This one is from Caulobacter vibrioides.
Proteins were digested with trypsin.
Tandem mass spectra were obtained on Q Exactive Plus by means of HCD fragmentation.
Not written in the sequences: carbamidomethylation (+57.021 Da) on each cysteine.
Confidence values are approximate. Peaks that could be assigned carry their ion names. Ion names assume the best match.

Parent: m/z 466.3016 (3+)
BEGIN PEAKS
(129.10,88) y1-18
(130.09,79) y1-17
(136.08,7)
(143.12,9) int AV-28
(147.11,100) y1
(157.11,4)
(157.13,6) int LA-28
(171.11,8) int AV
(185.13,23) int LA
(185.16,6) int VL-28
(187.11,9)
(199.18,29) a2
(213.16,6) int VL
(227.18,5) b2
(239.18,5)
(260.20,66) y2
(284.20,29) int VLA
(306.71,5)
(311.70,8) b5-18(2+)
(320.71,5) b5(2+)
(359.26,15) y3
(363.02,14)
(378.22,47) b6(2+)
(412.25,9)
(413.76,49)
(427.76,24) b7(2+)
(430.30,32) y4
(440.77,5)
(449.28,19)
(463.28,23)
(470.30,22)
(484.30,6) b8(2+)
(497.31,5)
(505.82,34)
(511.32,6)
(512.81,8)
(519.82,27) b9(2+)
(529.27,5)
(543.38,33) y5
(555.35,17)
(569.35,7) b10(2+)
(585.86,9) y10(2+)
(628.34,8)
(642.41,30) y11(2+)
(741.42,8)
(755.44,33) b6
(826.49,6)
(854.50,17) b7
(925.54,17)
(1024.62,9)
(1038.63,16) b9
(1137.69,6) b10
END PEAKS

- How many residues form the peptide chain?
  It contains 12 residues.

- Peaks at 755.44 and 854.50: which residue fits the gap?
  The distance between the peaks is 99.06, which fits the residue mass of valine (V), 99.07.

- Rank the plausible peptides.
  ILRKEDVLAVLK (prob. 0.99)

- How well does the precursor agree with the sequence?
  The mass error is +1.2 ppm, as the calculated m/z is 466.3011.

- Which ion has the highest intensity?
  At m/z 147.11: y1, corresponding to the last residue (K), charge 1+.